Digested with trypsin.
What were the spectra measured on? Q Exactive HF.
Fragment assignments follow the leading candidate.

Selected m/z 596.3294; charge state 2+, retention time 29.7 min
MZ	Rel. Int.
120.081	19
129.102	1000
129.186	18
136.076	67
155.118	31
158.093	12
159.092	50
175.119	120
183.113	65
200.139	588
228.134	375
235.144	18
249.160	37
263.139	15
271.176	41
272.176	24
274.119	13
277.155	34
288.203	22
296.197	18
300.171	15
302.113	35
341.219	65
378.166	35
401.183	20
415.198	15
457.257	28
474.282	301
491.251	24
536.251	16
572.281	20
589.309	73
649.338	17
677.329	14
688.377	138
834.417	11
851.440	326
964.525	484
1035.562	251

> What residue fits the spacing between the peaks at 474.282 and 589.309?
The gap equals 115.027 and corresponds to aspartate (D), which has a residue mass of 115.027.

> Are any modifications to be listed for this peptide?
Yes, this peptide carries carbamidomethylation on the N-terminus.

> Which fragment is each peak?
y1	175.12
y2	288.20
y3	474.28
y4	589.31
y5	688.38
y6	851.44
y7	964.53
y8	1035.56
b2	228.13
b3	341.22
y1-NH3	158.09
y2-NH3	271.18
y3-NH3	457.26
y4-NH3	572.28
y6-NH3	834.42
a1	129.10
a2	200.14
YV-CO internal	235.14
LY-CO internal	249.16
YV internal	263.14
WI-CO internal	272.18
DW-CO internal	274.12
LY internal	277.16
WI internal	300.17
DW internal	302.11
YVD internal	378.17
VDW internal	401.18
DWI internal	415.20
LYVD internal	491.25
immonium Y	136.08
immonium W	159.09

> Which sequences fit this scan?
#1 (cam)-VALYVDWIR | 85%

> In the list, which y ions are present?
y1, y2, y3, y4, y5, y6, y7 and y8.

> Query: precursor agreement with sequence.
Computed m/z 596.3297, giving -0.5 ppm error.

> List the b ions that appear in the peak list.
b2 and b3.